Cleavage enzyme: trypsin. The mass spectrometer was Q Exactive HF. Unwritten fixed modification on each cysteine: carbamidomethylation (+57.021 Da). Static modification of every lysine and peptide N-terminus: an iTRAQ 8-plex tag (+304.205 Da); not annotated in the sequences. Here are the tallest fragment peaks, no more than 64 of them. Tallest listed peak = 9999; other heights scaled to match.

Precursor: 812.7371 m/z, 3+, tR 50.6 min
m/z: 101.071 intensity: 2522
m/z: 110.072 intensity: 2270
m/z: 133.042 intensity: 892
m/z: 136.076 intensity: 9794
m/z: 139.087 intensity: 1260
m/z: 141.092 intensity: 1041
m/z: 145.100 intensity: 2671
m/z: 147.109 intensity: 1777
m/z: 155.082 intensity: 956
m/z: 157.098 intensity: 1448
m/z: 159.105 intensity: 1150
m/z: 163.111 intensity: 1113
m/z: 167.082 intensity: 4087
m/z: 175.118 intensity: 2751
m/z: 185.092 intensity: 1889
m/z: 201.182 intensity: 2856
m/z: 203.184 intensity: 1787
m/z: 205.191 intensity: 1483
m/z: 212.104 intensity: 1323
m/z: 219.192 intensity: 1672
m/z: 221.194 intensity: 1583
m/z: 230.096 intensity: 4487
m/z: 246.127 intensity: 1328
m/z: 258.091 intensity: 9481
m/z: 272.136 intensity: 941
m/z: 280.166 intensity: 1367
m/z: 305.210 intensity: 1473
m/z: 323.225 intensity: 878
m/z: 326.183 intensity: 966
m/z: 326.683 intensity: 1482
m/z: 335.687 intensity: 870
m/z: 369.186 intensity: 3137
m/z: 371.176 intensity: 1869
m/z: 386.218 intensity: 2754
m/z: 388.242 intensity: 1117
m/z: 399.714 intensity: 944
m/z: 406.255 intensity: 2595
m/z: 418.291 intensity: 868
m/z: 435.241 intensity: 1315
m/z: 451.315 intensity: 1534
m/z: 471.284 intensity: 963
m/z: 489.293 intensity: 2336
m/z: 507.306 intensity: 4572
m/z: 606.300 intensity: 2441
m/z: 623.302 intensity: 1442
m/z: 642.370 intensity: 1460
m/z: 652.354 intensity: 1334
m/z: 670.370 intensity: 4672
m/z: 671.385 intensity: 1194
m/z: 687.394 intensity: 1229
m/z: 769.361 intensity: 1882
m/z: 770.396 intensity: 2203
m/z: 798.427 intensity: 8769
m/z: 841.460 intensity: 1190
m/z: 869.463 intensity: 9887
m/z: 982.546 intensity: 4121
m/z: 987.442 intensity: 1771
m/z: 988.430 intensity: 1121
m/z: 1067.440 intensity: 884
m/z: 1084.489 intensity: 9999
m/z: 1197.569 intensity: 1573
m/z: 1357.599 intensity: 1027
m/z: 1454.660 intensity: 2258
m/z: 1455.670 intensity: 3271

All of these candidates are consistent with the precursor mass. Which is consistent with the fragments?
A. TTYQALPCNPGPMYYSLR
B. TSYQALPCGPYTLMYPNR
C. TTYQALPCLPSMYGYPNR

C = TTYQALPCLPSMYGYPNR.

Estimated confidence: confident, 99%
Assignments: {"101.07": "immonium Q", "133.04": "immonium C(cam)", "136.08": "immonium Y", "157.10": "int. PS-CO", "167.08": "int. PS-H2O", "175.12": "y1", "185.09": "int. PS", "212.10": "int. PN", "230.10": "int. PC-CO", "258.09": "int. PC", "272.14": "y2-NH3", "305.21": "cleaved tag", "369.19": "y3-NH3", "371.18": "int. LPC", "386.22": "y3", "406.26": "b1", "489.29": "b2-H2O", "507.31": "b2", "606.30": "y5", "642.37": "a3", "652.35": "b3-H2O", "670.37": "b3", "769.36": "y6", "798.43": "b4", "869.46": "b5", "982.55": "b6", "987.44": "y8", "1084.49": "y9", "1197.57": "y10", "1357.60": "y11", "1454.66": "y12", "1455.67": "y12 iso1"}